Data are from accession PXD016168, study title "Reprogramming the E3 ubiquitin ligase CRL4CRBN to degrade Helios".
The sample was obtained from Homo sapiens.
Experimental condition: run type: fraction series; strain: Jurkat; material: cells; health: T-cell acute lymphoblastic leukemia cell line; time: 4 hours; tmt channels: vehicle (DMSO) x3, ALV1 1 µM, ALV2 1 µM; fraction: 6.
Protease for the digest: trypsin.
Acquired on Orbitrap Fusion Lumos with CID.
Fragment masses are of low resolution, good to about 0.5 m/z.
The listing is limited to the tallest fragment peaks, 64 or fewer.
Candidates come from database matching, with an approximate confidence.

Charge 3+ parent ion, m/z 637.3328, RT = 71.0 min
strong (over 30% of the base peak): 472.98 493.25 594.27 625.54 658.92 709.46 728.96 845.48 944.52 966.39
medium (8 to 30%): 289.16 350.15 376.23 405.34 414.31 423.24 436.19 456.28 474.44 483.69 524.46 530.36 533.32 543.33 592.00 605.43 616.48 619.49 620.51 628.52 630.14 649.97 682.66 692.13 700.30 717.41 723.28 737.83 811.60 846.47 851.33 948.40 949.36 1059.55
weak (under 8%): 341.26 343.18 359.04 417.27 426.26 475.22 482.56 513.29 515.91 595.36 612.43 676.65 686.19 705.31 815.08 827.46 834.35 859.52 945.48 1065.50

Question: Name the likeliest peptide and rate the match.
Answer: (tmt)-LISSSQVDQETGFNR 99%

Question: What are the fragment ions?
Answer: {"y2": 289.16, "b1": 343.18, "y7-H2O++": 417.27, "y7++": 426.26, "y3": 436.19, "b2": 456.28, "b7++": 472.98, "y8++": 483.69, "y4": 493.25, "b8++": 530.36, "y9++": 533.32, "b3": 543.33, "y5": 594.27, "y5 13C": 595.36, "b4-H2O": 612.43, "b10-H2O++": 649.97, "b10++": 658.92, "y6-H2O": 705.31, "b11++": 709.46, "b5": 717.41, "y6": 723.28, "b12-H2O++": 728.96, "b12++": 737.83, "b13++": 811.60, "b6-H2O": 827.46, "y7-NH3": 834.35, "b6": 845.48, "b6 13C": 846.47, "y7": 851.33, "b14-H2O++": 859.52, "b7": 944.52, "b7 13C": 945.48, "y8-H2O": 948.40, "y8-NH3": 949.36, "y8": 966.39, "b8": 1059.55, "y9": 1065.50}